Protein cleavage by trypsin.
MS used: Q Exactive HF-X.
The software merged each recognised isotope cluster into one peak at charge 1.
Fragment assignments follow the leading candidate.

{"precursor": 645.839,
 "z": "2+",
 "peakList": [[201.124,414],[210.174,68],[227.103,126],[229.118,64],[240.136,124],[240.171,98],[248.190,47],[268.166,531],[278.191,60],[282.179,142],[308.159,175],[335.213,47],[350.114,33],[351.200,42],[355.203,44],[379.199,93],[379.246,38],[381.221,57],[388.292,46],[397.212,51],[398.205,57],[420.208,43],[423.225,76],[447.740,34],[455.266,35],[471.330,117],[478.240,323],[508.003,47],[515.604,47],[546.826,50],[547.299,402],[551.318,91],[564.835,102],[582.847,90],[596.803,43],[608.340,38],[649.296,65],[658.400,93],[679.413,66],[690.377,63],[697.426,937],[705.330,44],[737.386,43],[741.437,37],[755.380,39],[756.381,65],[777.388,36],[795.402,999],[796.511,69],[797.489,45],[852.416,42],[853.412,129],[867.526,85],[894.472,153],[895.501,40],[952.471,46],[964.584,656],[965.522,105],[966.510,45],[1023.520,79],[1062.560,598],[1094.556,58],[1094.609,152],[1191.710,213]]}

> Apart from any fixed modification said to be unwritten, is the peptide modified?
Yes, record phosphorylation on T8.

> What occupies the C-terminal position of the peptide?
Lysine, K.

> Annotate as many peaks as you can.
a2 at 201.124 | int. PE at 227.103 | b2 at 229.118 | int. VPA at 268.166 | b3-H2O at 308.159 | b4-H2O at 379.199 | y3 at 388.292 | b4 at 397.212 | y6(2+) at 398.205 | y7(2+) at 447.740 | y4-H3PO4 at 471.330 | int. PET(ph)LK at 649.296 | y6-H3PO4 at 697.426 | y6-H2O at 777.388 | y6 at 795.402 | y8-H3PO4 at 867.526 | y7 at 894.472 | y9-H3PO4 at 964.584 | y9 at 1062.560

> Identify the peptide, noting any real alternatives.
#1 EVPAVPET(ph)LKK (almost certain)

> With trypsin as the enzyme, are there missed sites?
The number of missed sites is 1: after K10.